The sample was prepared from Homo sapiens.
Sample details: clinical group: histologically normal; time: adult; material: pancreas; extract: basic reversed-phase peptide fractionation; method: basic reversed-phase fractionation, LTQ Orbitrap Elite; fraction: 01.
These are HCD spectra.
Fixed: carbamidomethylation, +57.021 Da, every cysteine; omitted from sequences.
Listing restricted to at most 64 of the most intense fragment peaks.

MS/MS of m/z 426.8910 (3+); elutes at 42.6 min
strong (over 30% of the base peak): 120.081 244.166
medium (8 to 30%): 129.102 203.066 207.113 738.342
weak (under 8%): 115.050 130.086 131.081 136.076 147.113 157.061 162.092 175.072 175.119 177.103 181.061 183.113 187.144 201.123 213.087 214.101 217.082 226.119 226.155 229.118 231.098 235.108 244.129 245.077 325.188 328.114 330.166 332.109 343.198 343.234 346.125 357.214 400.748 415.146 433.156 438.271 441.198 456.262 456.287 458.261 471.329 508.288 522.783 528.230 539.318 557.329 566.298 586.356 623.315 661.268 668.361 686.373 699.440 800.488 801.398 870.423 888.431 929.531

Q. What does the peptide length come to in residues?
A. The peptide is 11 residues long.

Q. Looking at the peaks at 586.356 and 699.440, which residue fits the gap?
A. The gap comes to 113.084. The residue that fits is leucine or isoleucine (L/I), residue mass 113.084.

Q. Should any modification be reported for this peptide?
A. The answer is no.

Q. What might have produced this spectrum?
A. {"FSDETLDKVPK": "99%"}

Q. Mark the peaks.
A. 120.081 imm. F; 129.102 y1-H2O; 130.086 y1-NH3; 147.113 y1; 175.072 internal-SD-CO; 201.123 internal-LD-CO; 203.066 internal-SD; 207.113 a2; 213.087 internal-ET-H2O; 217.082 internal-DE-CO; 226.155 y2-H2O; 229.118 internal-LD; 231.098 internal-ET; 235.108 b2; 244.129 internal-DK; 244.166 y2; 245.077 internal-DE; 328.114 internal-DET-H2O; 330.166 internal-TLD; 332.109 internal-SDE; 343.198 internal-DKV; 343.234 y3; 346.125 internal-DET; 357.214 internal-LDK; 400.748 y7++; 433.156 internal-SDET; 456.262 y8-H2O++; 458.261 internal-TLDK; 471.329 y4; 522.783 y9++; 566.298 y10++; 586.356 y5; 699.440 y6; 800.488 y7; 929.531 y8